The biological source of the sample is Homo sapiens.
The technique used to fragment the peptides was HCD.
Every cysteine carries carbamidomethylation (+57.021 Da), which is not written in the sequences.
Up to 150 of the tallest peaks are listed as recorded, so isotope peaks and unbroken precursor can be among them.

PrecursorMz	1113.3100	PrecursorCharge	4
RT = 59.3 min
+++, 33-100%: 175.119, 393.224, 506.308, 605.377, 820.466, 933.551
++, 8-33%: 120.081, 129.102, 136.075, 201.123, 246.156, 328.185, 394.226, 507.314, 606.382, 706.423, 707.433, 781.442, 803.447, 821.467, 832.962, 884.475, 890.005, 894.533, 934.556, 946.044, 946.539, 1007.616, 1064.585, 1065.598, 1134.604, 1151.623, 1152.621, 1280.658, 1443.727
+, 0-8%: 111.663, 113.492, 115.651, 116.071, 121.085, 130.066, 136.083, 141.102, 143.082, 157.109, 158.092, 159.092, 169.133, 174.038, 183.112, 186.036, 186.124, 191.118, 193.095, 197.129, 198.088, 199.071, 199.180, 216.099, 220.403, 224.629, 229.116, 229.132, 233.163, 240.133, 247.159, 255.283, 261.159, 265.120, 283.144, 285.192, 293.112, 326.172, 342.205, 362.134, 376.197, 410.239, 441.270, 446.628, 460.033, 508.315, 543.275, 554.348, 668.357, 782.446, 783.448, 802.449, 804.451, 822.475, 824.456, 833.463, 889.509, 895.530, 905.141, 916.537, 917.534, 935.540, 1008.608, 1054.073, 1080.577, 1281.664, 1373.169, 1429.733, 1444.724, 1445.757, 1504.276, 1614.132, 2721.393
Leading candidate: KVEEVELPVEKVDIIISEWMGYCLFYESMLNTVIFAR
ID confidence: 0.90
Chemical formula: C205H317N45O59S3
Theoretical neutral mass: 4449.2350 Da
Bonds covered: 12 of 36
Protein: Protein arginine N-methyltransferase 8 (PRMT8, Q9NR22)
Taxon: Homo sapiens
Precursor neutral mass: 4449.211 Da
Residues the ladder does not order: K1-F25
Fragment assignments:
mz,ion
120.081,imm(F)
121.085,imm(F) 13C
136.075,imm(Y)
157.109,y1-H2O
158.092,y1-NH3
159.092,imm(W)
169.133,int PV-CO
175.119,y1
183.112,int IS-H2O
197.129,int PV
198.088,int NT-H2O
201.123,int IS
216.099,int NT
229.116,int VE
229.132,y2-NH3
233.163,int LF-CO
246.156,y2
247.159,y2 13C
261.159,int LF
265.120,int YE-CO
293.112,int YE
326.172,int PVE
328.185,int VDI
342.205,int VEL
376.197,y3-NH3
393.224,y3
394.226,y3 13C
441.270,int VDII
506.308,y4
507.314,y4 13C
508.315,y4 13C2
605.377,y5
606.382,y5 13C
668.357,int PVEKVD
706.423,y6
707.433,y6 13C
802.449,y7-H2O
803.447,y7-NH3
804.451,y7-NH3 13C
820.466,y7
821.467,y7 13C
822.475,y7 13C2
933.551,y8
934.556,y8 13C
1064.585,y9
1134.604,b10-H2O
1151.623,y10
1152.621,y10 13C
1280.658,y11
1281.664,y11 13C
1443.727,y12
1444.724,y12 13C